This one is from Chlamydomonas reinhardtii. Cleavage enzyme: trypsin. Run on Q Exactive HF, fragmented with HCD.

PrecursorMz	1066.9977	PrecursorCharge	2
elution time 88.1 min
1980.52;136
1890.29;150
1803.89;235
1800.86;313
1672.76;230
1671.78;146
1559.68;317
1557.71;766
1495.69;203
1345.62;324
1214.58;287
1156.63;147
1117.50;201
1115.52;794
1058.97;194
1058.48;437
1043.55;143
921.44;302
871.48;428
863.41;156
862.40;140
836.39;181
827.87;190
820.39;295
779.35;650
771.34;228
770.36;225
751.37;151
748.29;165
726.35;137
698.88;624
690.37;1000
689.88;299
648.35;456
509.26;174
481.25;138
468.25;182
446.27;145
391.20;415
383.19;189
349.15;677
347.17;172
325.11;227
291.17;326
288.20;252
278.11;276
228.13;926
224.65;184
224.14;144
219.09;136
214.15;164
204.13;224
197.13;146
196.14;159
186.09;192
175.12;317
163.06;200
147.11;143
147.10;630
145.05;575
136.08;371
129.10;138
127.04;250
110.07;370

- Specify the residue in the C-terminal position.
  Arginine, symbol R.

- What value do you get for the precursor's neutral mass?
  Subtract 1.00728 from the m/z and multiply the result by 2: 2131.981 Da.

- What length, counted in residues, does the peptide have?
  Its length is 20 residues.

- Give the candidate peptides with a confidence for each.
    INYANPDMVGHTGDMAATVR (99%)

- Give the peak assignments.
  110.07 → imm. H
136.08 → imm. Y
175.12 → y1
186.09 → int. AN
228.13 → b2
278.11 → int. NY
349.15 → int. NYA
391.20 → b3
446.27 → y4
648.35 → y6
770.36 → b7-H2O
771.34 → b7-NH3
779.35 → y15 2+
820.39 → y8
827.87 → y16-NH3 2+
836.39 → y16 2+
921.44 → y9
1058.48 → p-NH3 2+
1115.52 → y11
1214.58 → y12
1345.62 → y13
1557.71 → y15
1671.78 → y16

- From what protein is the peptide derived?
  phosphoglycerate mutase (2,3-diphosphoglycerate-independent) (CHLRE_06g272050v5, A8HVU5), residues 494 to 513 (shared; other genes: 1).

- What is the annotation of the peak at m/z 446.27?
  m/z 446.27 is assigned as y4, that is, the last 4 residues (ATVR), charge 1+.